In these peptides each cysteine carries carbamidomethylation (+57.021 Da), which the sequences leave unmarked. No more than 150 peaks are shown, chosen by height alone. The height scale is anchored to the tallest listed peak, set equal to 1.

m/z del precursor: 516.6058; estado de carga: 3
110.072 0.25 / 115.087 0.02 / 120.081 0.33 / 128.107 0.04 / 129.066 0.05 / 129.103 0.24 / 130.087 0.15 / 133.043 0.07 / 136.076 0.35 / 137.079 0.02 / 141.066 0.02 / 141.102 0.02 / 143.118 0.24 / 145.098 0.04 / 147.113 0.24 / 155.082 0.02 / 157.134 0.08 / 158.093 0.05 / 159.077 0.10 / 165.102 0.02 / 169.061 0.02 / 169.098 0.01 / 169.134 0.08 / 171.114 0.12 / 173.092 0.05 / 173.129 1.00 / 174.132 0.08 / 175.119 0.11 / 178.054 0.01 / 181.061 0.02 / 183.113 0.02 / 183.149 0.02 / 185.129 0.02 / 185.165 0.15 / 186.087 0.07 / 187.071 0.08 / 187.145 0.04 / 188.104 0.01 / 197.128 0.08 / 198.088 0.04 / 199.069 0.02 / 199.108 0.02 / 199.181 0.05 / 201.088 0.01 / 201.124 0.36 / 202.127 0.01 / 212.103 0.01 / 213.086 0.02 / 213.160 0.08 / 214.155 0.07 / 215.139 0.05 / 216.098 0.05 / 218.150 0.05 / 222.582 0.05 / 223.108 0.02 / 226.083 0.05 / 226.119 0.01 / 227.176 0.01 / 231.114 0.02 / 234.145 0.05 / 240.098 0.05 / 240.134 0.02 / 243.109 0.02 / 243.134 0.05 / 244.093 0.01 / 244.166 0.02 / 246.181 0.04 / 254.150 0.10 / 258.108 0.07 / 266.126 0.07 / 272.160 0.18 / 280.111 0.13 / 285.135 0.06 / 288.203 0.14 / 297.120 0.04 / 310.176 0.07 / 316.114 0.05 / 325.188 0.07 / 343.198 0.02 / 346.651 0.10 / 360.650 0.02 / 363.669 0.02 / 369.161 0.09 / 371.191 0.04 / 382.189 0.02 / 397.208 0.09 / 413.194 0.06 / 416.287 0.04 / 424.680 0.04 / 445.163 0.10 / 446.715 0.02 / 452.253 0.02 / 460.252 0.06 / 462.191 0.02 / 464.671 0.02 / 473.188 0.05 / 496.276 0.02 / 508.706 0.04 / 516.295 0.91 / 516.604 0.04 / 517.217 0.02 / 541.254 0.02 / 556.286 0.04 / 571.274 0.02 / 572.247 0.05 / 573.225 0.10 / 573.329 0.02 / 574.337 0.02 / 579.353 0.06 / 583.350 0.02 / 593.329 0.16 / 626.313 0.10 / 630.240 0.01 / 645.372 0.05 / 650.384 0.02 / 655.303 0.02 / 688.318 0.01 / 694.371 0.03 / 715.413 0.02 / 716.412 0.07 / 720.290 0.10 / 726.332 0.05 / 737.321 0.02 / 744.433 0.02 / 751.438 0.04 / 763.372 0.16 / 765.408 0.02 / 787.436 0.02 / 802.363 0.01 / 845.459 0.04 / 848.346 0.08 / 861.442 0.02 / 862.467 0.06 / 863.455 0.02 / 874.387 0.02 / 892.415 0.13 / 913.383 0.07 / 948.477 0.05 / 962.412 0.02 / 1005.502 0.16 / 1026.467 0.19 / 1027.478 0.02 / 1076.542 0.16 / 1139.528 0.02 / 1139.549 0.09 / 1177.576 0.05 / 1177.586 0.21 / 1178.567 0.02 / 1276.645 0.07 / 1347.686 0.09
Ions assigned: y1 = 147.11 | y2 = 218.15 | y3 2+ = 183.11 | y4 = 452.25 | y6 = 626.31 | y7 = 763.37 | y7 2+ = 382.19 | y8 = 892.42 | y8 2+ = 446.72 | y9 = 1005.50 | y10 = 1076.54 | y11 = 1177.59 | y12 = 1276.65 | y13 = 1347.69 | b2 = 201.12 | b3 = 272.16 | y1-H2O = 129.10 | y1-NH3 = 130.09 | b3-H2O = 254.15 | a2 = 173.13 | a3 = 244.17 | precursor 3+ = 516.60 | internal AVTA = 343.20 | immonium H = 110.07 | immonium F = 120.08 | a2 isotope = 174.13 | b2 isotope = 202.13
Best candidate: SLAVTALEHSSSFAK (confident)
Mods: none
Formula: C68H110N18O23
Theoretical neutral mass: 1546.7991 Da
Bonds covered: 12 of 14
Species: Verticillium dahliae
Observed mass: 1546.796 Da
Cleavage: one end was not made by the enzyme

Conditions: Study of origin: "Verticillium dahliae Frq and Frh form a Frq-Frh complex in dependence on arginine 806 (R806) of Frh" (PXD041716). The sample was prepared from Verticillium dahliae JR2. Sample details: strain: JR2; material: mycelium; medium: simulated xylem medium; time: 2 days; extract: GFP pull-down eluate. Enzymatic digestion was performed using trypsin. The peptides were measured on Q Exactive HF. Peaks come from MaxQuant's processed lists, in which most multiply charged fragments are given as 1+.